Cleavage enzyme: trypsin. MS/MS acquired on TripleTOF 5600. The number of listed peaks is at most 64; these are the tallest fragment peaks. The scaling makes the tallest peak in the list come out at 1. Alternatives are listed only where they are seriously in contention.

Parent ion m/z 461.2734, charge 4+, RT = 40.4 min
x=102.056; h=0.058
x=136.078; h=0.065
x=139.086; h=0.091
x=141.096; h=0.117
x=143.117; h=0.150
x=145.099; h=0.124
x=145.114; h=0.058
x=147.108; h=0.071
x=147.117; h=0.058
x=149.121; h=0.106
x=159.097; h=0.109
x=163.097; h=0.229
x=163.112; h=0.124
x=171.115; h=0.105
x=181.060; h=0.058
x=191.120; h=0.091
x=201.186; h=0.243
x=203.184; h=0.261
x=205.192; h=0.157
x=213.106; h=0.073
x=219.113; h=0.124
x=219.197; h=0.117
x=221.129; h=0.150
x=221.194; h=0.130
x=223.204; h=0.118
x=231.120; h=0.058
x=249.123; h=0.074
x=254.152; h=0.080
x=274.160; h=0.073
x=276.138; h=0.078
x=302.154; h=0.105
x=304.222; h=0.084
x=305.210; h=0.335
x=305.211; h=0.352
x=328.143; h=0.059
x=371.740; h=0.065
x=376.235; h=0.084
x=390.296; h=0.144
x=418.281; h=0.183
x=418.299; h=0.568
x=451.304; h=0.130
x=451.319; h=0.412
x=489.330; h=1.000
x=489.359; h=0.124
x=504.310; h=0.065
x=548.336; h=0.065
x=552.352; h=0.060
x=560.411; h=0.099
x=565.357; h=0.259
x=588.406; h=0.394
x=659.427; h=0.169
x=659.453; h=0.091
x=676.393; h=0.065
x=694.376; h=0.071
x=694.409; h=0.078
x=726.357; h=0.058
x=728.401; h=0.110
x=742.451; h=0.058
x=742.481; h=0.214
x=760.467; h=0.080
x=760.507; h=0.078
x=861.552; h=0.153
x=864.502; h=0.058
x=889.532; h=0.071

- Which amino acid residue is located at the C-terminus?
  K = lysine.

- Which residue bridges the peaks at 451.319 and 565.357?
  The observed gap, 114.038, agrees with the residue mass of asparagine (N), 114.043.

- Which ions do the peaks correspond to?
  451.319  y1
565.357  y2
694.409  y3
864.502  y5
418.299  b1
489.330  b2
588.406  b3
659.427  b4
548.336  y2-NH3
676.393  y3-H2O
742.481  b5-H2O
889.532  b6-H2O
390.296  a1
560.411  a3
102.056  imm(E)
305.211  cleaved tag

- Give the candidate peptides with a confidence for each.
  [+304.2054]-LAVATFAGIENK[+304.2054] (confidence 99%)

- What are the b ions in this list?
  b1, b2, b3 and b4.